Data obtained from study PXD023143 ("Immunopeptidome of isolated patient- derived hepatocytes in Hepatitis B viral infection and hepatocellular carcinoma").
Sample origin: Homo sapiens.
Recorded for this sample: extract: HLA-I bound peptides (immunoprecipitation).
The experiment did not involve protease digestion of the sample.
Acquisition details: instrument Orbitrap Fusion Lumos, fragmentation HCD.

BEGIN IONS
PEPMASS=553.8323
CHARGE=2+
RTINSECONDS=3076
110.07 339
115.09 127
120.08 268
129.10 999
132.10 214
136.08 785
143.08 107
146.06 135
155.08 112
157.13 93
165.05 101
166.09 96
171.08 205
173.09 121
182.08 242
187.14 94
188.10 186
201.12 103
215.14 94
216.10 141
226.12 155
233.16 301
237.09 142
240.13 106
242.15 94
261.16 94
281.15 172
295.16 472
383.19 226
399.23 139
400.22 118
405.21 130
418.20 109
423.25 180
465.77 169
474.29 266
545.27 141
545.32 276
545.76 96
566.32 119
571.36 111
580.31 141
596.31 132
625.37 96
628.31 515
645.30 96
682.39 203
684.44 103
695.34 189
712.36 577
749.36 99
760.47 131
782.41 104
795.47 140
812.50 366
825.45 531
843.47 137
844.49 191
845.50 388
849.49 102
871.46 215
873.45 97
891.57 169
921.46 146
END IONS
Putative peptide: NTKKVIQYL (confidence 0.99)
Formula: C51H87N13O14
Calculated monoisotopic mass: 1105.6495 Da
Precursor mass error: +0.5 ppm
Intensity explained: 24%
Residues the ladder does not order: N1-T2, K3-V5
Matched peaks: 132.10 [y1], 136.08 [immonium Y], 188.10 [a2], 216.10 [b2], 295.16 [y2], 405.21 [y3-H2O], 545.32 [parent-NH3(2+)], 571.36 [b5], 684.44 [b6], 795.47 [b7-NH3], 812.50 [b7], 891.57 [y7]